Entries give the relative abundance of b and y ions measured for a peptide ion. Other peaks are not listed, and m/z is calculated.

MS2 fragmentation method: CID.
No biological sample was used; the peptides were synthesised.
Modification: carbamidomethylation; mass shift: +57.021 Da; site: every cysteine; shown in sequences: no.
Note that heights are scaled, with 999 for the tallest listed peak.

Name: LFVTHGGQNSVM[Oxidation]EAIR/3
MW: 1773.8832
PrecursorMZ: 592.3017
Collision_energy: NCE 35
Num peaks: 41
175.119 20 y1
180.124 1 y3^2
261.160 122 b2
288.203 48 y2
318.163 54 y5^2
328.182 4 b6^2
356.692 1 b7^2
359.240 53 y3
360.228 25 b3
367.697 58 y6^2
411.213 39 y7^2
420.722 33 b8^2
461.276 23 b4
468.234 77 y8^2
477.743 63 b9^2
488.283 145 y4
521.259 222 b10^2
532.264 15 y9^2
560.774 14 y10^2
598.335 13 b5
635.318 789 y5
644.311 74 b12^2
655.356 5 b6
657.815 37 y12^2
708.338 164 y13^2
708.832 164 b13^2
712.378 15 b7
734.387 184 y6
744.351 100 b14^2
757.873 999 y14^2
800.893 97 b15^2
821.419 63 y7
831.407 130 y15^2
840.436 67 b8
935.461 33 y8
954.479 42 b9
1041.511 50 b10
1120.542 1 y10
1140.580 24 b11
1177.563 3 y11
1287.615 1 b12

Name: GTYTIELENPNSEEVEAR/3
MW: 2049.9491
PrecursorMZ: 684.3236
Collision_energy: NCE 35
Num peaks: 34
246.156 77 y2
302.158 31 y5^2
322.140 19 b3
366.680 22 y6^2
375.199 158 y3
410.196 37 y7^2
423.187 37 b4
467.217 7 y8^2
474.267 205 y4
515.744 999 y9^2
536.271 212 b5
572.765 306 y10^2
603.310 355 y5
637.286 153 y11^2
665.314 309 b6
693.828 100 y12^2
732.352 189 y6
758.350 620 y13^2
778.398 37 b7
814.892 26 y14^2
819.384 250 y7
865.416 18 y15^2
907.441 81 b8
933.427 53 y8
946.947 15 y16^2
997.471 1 y17^2
1021.484 89 b9
1030.480 137 y9
1118.536 7 b10
1144.523 34 y10
1232.579 7 b11
1273.566 5 y11
1319.611 5 b12
1386.650 4 y12

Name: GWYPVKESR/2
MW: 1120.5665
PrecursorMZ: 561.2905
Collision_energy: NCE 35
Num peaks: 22
175.119 7 y1
244.108 287 b2
260.148 6 y4^2
262.151 239 y2
309.682 5 y5^2
358.208 158 y6^2
366.197 1 b6^2
391.194 41 y3
407.171 65 b3
430.719 15 b7^2
439.740 472 y7^2
474.235 3 b8^2
504.224 14 b4
519.289 88 y4
532.780 26 y8^2
603.293 10 b5
618.357 55 y5
715.410 999 y6
731.388 6 b6
860.430 211 b7
878.473 131 y7
947.462 11 b8